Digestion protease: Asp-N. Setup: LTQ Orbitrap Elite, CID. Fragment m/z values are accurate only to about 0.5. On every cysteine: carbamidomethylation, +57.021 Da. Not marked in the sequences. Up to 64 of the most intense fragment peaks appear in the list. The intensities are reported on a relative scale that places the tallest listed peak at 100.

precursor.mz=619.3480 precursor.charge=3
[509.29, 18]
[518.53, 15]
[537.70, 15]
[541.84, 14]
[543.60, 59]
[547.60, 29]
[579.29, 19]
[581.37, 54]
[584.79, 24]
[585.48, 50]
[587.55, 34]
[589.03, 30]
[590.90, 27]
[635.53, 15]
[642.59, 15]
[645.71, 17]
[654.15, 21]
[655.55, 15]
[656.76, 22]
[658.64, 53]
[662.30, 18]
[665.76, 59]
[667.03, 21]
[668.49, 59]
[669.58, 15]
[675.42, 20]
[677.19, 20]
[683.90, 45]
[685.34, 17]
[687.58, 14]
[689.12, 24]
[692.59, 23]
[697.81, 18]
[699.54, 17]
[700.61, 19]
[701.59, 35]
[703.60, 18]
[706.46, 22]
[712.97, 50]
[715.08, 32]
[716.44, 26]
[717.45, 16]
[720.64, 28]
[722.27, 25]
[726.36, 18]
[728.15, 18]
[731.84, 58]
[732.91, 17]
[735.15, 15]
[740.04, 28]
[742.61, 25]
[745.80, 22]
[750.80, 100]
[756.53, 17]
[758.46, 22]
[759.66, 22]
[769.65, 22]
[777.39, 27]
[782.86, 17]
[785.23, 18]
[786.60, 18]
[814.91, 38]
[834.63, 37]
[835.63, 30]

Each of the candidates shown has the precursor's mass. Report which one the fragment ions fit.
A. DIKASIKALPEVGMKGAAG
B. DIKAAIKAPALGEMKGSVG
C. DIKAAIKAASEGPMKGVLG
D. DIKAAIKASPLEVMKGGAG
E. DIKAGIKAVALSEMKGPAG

Answer: C
A count of matched b and y ions gives 6 for A, 5 for B, 10 for C, 5 for D and 6 for E.

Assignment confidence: 99%
Fragment ions: 543.60 (y17+++) | 692.59 (b14++) | 701.59 (y7) | 715.08 (y15++) | 750.80 (y16++) | 756.53 (b15++) | 758.46 (y8) | 785.23 (b16++) | 814.91 (y17++) | 834.63 (b17++)